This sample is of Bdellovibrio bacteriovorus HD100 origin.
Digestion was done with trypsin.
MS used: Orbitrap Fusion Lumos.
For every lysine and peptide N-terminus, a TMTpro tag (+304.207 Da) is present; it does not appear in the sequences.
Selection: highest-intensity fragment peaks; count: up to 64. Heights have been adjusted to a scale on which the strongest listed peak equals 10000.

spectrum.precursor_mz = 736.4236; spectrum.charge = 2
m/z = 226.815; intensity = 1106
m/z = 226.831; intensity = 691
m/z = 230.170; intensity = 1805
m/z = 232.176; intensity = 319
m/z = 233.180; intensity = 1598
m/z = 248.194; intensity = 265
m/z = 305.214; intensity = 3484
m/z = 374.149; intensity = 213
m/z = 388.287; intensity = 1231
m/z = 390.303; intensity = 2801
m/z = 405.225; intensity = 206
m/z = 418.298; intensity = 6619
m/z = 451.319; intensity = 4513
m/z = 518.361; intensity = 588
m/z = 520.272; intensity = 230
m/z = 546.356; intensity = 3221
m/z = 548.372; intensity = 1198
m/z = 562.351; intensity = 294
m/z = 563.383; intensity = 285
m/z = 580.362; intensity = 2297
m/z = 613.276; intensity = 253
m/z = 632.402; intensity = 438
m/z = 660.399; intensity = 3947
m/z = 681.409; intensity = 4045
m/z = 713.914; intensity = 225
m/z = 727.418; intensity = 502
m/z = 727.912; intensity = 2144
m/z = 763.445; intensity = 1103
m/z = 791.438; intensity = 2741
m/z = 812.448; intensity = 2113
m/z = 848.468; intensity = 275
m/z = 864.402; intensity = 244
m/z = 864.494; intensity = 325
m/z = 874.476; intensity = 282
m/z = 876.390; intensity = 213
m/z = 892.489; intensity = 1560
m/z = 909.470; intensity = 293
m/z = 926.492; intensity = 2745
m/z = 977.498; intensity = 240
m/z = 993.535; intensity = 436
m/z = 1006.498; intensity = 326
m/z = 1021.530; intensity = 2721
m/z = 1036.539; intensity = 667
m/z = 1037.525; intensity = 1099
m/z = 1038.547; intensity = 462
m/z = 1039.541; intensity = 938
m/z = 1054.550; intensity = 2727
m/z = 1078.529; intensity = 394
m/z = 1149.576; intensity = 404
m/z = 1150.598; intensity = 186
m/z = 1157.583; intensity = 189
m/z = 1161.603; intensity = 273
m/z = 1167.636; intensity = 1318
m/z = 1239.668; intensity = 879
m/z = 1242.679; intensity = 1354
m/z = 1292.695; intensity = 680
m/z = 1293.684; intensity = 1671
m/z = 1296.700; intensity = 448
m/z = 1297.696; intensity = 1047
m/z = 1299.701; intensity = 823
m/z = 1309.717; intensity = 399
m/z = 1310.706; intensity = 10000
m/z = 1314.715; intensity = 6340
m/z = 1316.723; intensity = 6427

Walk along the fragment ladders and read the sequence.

Precursor at m/z 736.4236 and 2+, hence neutral mass 1470.833 Da.

y ladder, starting at 19.018 for water plus a proton, read from the C-terminus:
y1 451.319: +432.301 = K(+304.21)
y2 580.362: +129.043 = E
y3 681.409: +101.047 = T
y4 812.448: +131.039 = M
y5 926.492: +114.044 = N
y6 1054.550: +128.058 = Q
Step from the last y ion to MH+: 417.29 = L/I with the terminal +304.21

The b ions, taken from the N-terminus, build up from a proton (1.007):
b1 418.298: +417.291 = L/I with the terminal +304.21
b2 546.356: +128.058 = Q
b3 660.399: +114.043 = N
b4 791.438: +131.039 = M
b5 892.489: +101.051 = T
b6 1021.530: +129.041 = E
MH+ minus water minus the last b ion: 432.30 = K(+304.21)

The matched sequence, LQNMTEK, has a theoretical mass of 1470.836 Da. The masses do not tell L from I, so that choice is not read from the ladders.

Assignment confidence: secure
Ions assigned: b1 = 418.298, y1 = 451.319, y3 = 681.409, b3 = 660.399, tag ion = 305.214, b2 = 546.356, a1 = 390.303, y5 = 926.492, b4 = 791.438, y6 = 1054.550, b6 = 1021.530, y2 = 580.362, precursor-NH3^2+ = 727.912, y4 = 812.448, b5 = 892.489, a4 = 763.445, y6-NH3 = 1037.525, y6-H2O = 1036.539, a2 = 518.361, precursor-H2O^2+ = 727.418, a3 = 632.402, a6 = 993.535, a5 = 864.494, y2-H2O = 562.351, y5-NH3 = 909.470, b5-H2O = 874.476, int QNM = 374.149